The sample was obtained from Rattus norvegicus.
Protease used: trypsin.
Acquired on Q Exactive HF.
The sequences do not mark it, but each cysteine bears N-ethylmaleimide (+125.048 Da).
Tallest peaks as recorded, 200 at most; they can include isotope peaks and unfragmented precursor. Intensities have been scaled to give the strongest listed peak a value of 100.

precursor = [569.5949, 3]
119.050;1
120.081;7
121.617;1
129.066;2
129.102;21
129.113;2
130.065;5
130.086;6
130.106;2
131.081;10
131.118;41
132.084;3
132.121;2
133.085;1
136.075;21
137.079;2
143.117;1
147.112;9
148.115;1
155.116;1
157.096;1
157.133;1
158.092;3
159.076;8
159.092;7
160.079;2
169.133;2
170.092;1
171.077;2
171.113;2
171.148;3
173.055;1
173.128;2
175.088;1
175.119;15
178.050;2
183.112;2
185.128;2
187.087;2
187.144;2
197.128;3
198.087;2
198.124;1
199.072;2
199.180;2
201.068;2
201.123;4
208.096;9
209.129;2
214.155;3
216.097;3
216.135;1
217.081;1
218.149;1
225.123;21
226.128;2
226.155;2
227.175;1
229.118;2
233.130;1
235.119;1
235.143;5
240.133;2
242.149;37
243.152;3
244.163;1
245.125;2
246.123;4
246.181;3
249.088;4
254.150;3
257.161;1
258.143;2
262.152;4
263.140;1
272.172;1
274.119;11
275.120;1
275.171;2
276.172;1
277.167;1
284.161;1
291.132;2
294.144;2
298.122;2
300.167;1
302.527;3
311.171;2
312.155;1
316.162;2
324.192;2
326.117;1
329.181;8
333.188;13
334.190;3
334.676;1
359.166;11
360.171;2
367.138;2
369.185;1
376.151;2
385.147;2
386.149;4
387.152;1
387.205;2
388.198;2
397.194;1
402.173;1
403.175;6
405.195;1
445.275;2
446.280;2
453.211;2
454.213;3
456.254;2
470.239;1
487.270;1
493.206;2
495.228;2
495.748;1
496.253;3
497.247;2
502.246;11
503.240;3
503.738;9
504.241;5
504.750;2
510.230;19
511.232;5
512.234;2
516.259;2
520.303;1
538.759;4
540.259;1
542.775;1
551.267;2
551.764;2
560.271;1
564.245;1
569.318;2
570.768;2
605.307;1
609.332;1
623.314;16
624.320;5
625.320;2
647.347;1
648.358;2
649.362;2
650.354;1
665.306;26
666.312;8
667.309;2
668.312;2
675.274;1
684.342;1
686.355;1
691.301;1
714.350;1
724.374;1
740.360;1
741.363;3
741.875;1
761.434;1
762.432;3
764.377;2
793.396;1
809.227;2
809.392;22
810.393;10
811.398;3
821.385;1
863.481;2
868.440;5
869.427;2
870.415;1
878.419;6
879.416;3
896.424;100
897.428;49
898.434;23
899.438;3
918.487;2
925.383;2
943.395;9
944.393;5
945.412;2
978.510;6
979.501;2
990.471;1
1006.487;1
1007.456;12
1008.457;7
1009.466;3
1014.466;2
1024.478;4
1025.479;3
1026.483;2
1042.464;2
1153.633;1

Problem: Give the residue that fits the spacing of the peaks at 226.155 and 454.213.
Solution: A residue mass of 228.057, that of cysteine (C) with N-ethylmaleimide, matches the observed gap of 228.058.

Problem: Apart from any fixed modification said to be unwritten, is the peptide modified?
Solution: Nope.

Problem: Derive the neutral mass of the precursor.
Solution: Taking the proton mass 1.00728 off the m/z and then multiplying by 3 gives 1705.763 Da.

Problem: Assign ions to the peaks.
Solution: y1 +R 175.12; y2 +C 403.18; y3 +V 502.25; y4 +Y 665.31; y5 +V 764.38; y7 +GG 878.42; b2 +KP 226.16; b3 +C 454.21; b4 +P 551.27; b8 943.40; b9 +V 1042.46; y1-NH3 158.09; y2-NH3 386.15; b2-NH3 209.13; b8-H2O 925.38; a9 1014.47; immonium R 129.11; immonium Y 136.08; immonium Y iso1 137.08; y2-NH3 iso1 387.15; y4 iso1 666.31; y7 iso1 879.42; b8 iso1 944.39

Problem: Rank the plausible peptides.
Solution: KPCPYDGGVYVCR - very strong, 99%

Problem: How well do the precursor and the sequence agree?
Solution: Expected m/z 569.5937; deviation +2.1 ppm.

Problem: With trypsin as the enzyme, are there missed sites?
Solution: None were missed.